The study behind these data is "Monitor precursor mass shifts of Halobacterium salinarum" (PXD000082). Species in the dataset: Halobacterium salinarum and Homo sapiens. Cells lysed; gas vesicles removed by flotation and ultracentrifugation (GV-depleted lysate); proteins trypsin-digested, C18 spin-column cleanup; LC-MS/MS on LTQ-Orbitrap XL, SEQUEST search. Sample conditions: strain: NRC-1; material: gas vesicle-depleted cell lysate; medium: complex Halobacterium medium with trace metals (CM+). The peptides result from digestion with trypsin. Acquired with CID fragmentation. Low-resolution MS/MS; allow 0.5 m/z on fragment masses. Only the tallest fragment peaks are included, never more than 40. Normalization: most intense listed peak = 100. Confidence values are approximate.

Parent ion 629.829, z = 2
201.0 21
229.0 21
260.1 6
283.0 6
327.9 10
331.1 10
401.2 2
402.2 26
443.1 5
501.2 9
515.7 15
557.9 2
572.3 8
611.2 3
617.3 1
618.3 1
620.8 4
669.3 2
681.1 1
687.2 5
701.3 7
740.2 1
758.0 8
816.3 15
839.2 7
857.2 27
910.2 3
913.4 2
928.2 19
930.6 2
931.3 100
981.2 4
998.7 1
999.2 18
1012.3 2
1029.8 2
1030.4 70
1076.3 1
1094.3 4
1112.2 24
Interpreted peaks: 260.1 -> y2 +LK, 331.1 -> y3 +A, 402.2 -> y4 +A, 501.2 -> y5 +V, 572.3 -> y6 +A, 701.3 -> y7 +E, 816.3 -> y8 +D, 931.3 -> y9 +D, 1030.4 -> y10 +V, 515.7 -> y10++, 229.0 -> b2 +DL, 327.9 -> b3 +V, 443.1 -> b4 +D, 557.9 -> b5 +D, 687.2 -> b6 +E, 758.0 -> b7 +A, 857.2 -> b8 +V, 928.2 -> b9 +A, 999.2 -> b10 +A, 1112.2 -> b11 +L, 913.4 -> y9-H2O, 1012.3 -> y10-H2O, 669.3 -> b6-H2O, 740.2 -> b7-H2O, 839.2 -> b8-H2O, 910.2 -> b9-H2O, 981.2 -> b10-H2O, 1094.3 -> b11-H2O, 201.0 -> a2, 620.8 -> precursor-H2O++
Call: DLVDDEAVAALK
Estimated confidence: 99%
PTMs: none; Theoretical neutral mass: 1257.6452 Da; Intensity explained: 95%; Backbone bonds with an ion: 10 of 11; From protein: Catalase-peroxidase (katG, O73955); Protein positions: 428-439; Organism: Halobacterium salinarum; Residues the ladder does not order: D1-L2